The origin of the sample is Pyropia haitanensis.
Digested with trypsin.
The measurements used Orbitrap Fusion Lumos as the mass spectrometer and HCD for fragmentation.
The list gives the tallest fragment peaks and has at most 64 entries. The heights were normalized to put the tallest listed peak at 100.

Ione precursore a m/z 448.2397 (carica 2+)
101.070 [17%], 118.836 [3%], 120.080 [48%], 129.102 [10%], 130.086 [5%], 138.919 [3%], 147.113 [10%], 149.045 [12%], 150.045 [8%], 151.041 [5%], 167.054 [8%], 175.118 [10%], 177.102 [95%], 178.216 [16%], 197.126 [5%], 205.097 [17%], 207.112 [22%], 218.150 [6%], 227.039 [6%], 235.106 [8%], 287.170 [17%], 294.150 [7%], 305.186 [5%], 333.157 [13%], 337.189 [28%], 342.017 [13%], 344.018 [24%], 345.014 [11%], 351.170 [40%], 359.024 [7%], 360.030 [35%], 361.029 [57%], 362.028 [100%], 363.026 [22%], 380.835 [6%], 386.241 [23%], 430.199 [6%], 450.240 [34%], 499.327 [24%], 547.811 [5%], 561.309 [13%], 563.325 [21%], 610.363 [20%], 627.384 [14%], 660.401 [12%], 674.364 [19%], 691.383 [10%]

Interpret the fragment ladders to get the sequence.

The 2+ precursor ion, m/z 448.2397, has neutral mass 894.465 Da.

y fragments, read from the C-terminus, starting with one water and one proton (19.018):
y1 147.113: +128.095 = K
y2 294.150: +147.037 = M(+15.99)
y3 351.170: +57.020 = G
y4 450.240: +99.070 = V
y5 563.325: +113.085 = L/I
y6 691.383: +128.058 = Q
Last y ion to whole peptide (MH+): 204.09 = a gap that may be F + G (this step gives no order)

Reading from the N-terminal end, the b series starts at a proton (1.007):
b2 205.097: +204.090 = a gap that may be F + G (this step gives no order)
b3 333.157: +128.060 = Q

What the steps support is [204.090 Da]QLVGM[Oxidation]K; they leave the rest open. L stands for leucine or isoleucine, which have the same mass.

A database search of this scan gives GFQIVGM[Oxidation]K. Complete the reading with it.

GF accounts for the 204.090 gap (calc. 204.090).
Calculated mass 894.463 Da; observed 894.465 Da.

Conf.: 99%
Peak identities:
imm. Q: 101.07
imm. F: 120.08
y1-H2O+: 129.10
y1-NH3+: 130.09
y1+: 147.11
a2+: 177.10
b2+: 205.10
y3-CH4SO+: 287.17
y2+: 294.15
b3+: 333.16
y3+: 351.17
y4-CH4SO+: 386.24
y4+: 450.24
y5-CH4SO+: 499.33
y5+: 563.33
y6-CH4SO+: 627.38
y6-NH3+: 674.36
y6+: 691.38